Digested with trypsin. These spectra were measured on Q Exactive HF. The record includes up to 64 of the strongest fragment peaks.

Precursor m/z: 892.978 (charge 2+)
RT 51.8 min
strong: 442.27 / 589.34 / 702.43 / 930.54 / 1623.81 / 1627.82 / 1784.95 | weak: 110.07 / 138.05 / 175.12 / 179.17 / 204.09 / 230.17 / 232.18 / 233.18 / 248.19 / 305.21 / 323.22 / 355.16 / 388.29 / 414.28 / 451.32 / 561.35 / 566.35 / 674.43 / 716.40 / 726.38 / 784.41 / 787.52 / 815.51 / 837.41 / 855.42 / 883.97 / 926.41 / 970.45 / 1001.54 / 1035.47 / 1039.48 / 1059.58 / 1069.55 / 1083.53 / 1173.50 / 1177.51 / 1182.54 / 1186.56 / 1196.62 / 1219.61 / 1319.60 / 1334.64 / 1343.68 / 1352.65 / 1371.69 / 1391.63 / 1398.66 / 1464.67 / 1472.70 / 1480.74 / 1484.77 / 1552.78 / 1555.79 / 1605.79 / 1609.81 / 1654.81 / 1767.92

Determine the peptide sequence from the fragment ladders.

A precursor at m/z 892.978 with charge 2+ means a neutral mass of 1783.941 Da.

Beginning at water plus a proton (19.018), read the y ions from the C-terminus:
y1 451.32: +432.30 = K(+304.21)
y2 566.35: +115.03 = D
y3 726.38: +160.03 = C(+57.02)
y4 855.42: +129.04 = E
y5 970.45: +115.03 = D
y6 1083.53: +113.08 = L/I
y7 1196.62: +113.09 = L/I
y8 1343.68: +147.06 = F
Delta mass, final y ion to intact peptide (MH+): 441.27 = H with the terminal +304.21

Reading from the N-terminal end, the b series starts at a proton (1.007):
b1 442.27: +441.26 = H with the terminal +304.21
b2 589.34: +147.07 = F
b3 702.43: +113.09 = L/I
b4 815.51: +113.08 = L/I
b5 930.54: +115.03 = D
b6 1059.58: +129.04 = E
b7 1219.61: +160.03 = C(+57.02)
b8 1334.64: +115.03 = D
The gap from the last b ion to the whole peptide (MH+, less water) is 432.30, which corresponds to K(+304.21)

Sequence matched: [+304.2071]-HFILDEC[+57.0215]DK[+304.2071] (theoretical mass 1783.942 Da). The masses do not tell L from I, so that choice is not read from the ladders.

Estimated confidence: very high, 99%
Interpreted peaks: Imm-H 110.07, intact tag 305.21, a(1) 414.28, b(1) 442.27, y(1) 451.32, a(2) 561.35, y(2) 566.35, b(2) 589.34, a(3) 674.43, b(3) 702.43, y(3) 726.38, a(4) 787.52, b(4) 815.51, y(4)-H2O 837.41, y(4) 855.42, p-H2O^2+ 883.97, b(5) 930.54, y(5) 970.45, b(6) 1059.58, y(6) 1083.53, y(7) 1196.62, b(7) 1219.61, b(8) 1334.64, y(8) 1343.68, p 1784.95